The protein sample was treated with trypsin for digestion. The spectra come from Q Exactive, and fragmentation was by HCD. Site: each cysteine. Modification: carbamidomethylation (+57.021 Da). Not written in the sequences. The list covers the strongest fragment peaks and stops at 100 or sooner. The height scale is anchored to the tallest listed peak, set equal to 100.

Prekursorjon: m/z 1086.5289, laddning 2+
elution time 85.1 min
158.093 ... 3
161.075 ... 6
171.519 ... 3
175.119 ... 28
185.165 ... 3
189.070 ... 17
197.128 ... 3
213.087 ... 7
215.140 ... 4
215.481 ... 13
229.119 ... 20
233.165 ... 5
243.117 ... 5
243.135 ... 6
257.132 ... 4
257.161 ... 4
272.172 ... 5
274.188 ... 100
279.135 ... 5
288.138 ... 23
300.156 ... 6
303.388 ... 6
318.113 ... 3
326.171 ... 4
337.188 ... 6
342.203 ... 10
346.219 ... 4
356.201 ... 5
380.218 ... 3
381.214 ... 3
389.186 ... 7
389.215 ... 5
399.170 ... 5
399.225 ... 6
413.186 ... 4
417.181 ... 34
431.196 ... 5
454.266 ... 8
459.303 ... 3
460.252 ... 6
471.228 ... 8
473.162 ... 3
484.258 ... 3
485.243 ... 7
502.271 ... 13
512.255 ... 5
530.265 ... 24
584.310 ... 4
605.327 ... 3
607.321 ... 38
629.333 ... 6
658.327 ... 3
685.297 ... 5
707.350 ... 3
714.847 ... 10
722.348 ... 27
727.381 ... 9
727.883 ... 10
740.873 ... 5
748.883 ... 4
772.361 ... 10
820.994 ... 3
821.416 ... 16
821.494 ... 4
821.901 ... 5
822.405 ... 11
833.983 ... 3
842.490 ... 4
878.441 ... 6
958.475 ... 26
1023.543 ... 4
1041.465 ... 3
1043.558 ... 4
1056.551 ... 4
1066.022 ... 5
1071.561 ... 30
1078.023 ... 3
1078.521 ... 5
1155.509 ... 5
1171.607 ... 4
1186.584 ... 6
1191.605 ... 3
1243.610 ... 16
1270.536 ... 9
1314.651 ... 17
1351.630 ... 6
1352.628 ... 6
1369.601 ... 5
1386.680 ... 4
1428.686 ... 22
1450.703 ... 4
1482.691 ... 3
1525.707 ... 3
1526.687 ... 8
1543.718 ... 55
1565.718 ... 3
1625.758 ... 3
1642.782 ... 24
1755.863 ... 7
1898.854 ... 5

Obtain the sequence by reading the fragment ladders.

The 2+ precursor at m/z 1086.5289 corresponds to a neutral mass of 2171.043 Da.

y series, C-terminal end first, starting from the mass of water plus a proton (19.018):
y1 175.119: +156.101 = R
y2 274.188: +99.069 = V
y3 389.215: +115.027 = D
y4 460.252: +71.037 = A
y5 607.321: +147.069 = F
y6 722.348: +115.027 = D
y7 821.416: +99.068 = V
y8 958.475: +137.059 = H
y9 1071.561: +113.086 = L/I
y10 1186.584: +115.023 = D
y11 1243.610: +57.026 = G
y12 1314.651: +71.041 = A
y13 1428.686: +114.035 = N
y14 1543.718: +115.032 = tentatively D
y15 1642.782: +99.064 = V
y16 1755.863: +113.081 = L/I
Taking the last y ion from MH+ leaves 416.19 = a gap, not read here

b series read N-terminus first; origin at a proton (1.007):
b2 189.070: +188.063 = possibly G + M, or S + T
b3 288.138: +99.068 = V
b4 417.181: +129.043 = E
b5 530.265: +113.084 = L/I
b6 629.333: +99.068 = V
b(n) 1351.630: +722.297 = a gap, not read here
b(n) 1450.703: +99.073 = V
b(n) 1565.718: +115.015 = D
b(n) 1898.854: +333.136 = possibly F + W
Step from the final b ion to the whole peptide (MH+ - H2O): 255.19 = possibly R + V

Partial sequence: <gap 188.063>VELV<gap 115.032>NAGDLHVDFADVR. I and L are not distinguished.

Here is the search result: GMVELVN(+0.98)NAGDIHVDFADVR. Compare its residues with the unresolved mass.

Gap 188.063 -> GM (188.062)
Gap 115.032 -> N(+0.98) (115.027)
Total: 2171.032 Da calculated, 2171.043 Da from the precursor.

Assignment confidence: very high
Peak labels: y1 175.119; y2 274.188; y3 389.215; y4 460.252; y5 607.321; y6 722.348; y7 821.416; y8 958.475; y9 1071.561; y10 1186.584; y11 1243.610; y12 1314.651; y13 1428.686; y13(2+) 714.847; y14 1543.718; y14(2+) 772.361; y15 1642.782; y15(2+) 821.901; y16 1755.863; y16(2+) 878.441; b2 189.070; b3 288.138; b4 417.181; b5 530.265; b6 629.333; b13 1351.630; b14 1450.703; b15 1565.718; b18 1898.854; y1-NH3 158.093; y2-NH3 257.161; y14-H2O 1525.707; y14-NH3 1526.687; y15-NH3 1625.758; b4-H2O 399.170; b5-H2O 512.255; a2 161.075; a4 389.186; a5 502.271; int. EL-CO 215.140; int. VE 229.119; int. EL 243.135; int. VEL 342.203; b13 isotope 1352.628